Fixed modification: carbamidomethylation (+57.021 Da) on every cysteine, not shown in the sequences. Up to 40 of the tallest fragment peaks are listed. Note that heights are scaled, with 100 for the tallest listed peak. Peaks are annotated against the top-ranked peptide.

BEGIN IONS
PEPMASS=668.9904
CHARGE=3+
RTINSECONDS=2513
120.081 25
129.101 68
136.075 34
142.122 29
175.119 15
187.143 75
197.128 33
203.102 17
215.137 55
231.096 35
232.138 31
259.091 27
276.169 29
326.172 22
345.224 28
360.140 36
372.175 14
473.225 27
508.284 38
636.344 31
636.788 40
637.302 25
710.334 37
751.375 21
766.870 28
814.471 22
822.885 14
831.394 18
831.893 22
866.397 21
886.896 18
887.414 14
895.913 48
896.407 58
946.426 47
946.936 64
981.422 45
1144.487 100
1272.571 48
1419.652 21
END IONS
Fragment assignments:
ion	m/z
F immonium	120.08
Y immonium	136.08
y1	175.12
a2	187.14
b2-H2O	197.13
TE-CO internal	203.10
b2	215.14
TE internal	231.10
y2	232.14
EE internal	259.09
FK internal	276.17
b3-H2O	326.17
y3	345.22
TEE internal	360.14
EEL internal	372.18
b4	473.23
y4	508.28
y5	636.34
y10^2+	636.79
y11^2+	710.33
y6	751.38
y12^2+	766.87
y13-NH3^2+	822.89
y13^2+	831.39
y13^2+ iso1	831.89
y7	866.40
y14-H2O^2+	886.90
b14^2+	887.41
y14^2+	895.91
y14^2+ iso1	896.41
y15^2+	946.43
y15^2+ iso1	946.94
y8	981.42
y9	1144.49
y10	1272.57
y11	1419.65
Interpretation: ITEELFKYDDDQYIGR [firm, 99%]
Modified residues: none
Elemental formula: C90H133N21O31
Share of listed intensity explained: 90%
Cleavages seen: 15 of 15
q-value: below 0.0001
From protein: Xpo1 domain-containing protein (tsr-1, A0A3P6NNQ0)
Position in protein: 212-227
Measured neutral mass: 2003.949 Da
Residues the ladder does not order: none

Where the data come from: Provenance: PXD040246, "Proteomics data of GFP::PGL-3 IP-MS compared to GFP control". This sample is of Caenorhabditis elegans origin. Conditions of this sample: material: embryos; treatment: heat stress (26 °C); extract: GFP-Trap immunoprecipitation. Digestion: trypsin. The fragmentation method was HCD, and the measurements were made on Orbitrap Exploris 480.